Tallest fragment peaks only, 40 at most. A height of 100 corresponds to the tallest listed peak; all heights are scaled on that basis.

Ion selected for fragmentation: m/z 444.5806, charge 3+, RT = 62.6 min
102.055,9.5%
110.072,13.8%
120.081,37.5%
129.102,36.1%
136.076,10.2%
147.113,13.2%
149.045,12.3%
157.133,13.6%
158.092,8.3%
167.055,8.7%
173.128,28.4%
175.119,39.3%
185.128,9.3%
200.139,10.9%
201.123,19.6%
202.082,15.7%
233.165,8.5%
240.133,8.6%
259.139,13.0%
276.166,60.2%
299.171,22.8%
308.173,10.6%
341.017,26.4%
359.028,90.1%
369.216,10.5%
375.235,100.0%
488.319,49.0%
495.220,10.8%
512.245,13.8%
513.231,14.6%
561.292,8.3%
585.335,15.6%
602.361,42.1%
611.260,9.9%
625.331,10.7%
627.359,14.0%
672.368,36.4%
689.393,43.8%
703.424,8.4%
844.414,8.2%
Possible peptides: {"QKADSLSNLVTR": "near certain, 99%"}
Theoretical neutral mass: 1330.7205 Da
Mass error: -0.4 ppm
Explained intensity: 62%
Bond coverage: 6 of 11
Taxon: Mus musculus
Measured neutral mass: 1330.720 Da
Order not shown by the fragments: Q1-L6
Annotated peaks: 175.119 -> y1, 276.166 -> y2, 375.235 -> y3, 488.319 -> y4, 602.361 -> y5, 689.393 -> y6, 844.414 -> b8, 158.092 -> y1-NH3, 259.139 -> y2-NH3, 585.335 -> y5-NH3, 672.368 -> y6-NH3, 240.133 -> b2-NH3, 120.081 -> b2-H2O++, 512.245 -> b5-H2O, 513.231 -> b5-NH3, 625.331 -> b6-H2O, 173.128 -> internal-SL-CO, 200.139 -> internal-KA, 201.123 -> internal-SL, 202.082 -> internal-SN

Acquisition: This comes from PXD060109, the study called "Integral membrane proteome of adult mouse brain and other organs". Sampled organism(s): Mus musculus. The sample: genotype: wild type; material: lung; extract: integral membrane fraction (carbonate-extracted); time: adult. The proteins had been digested by trypsin.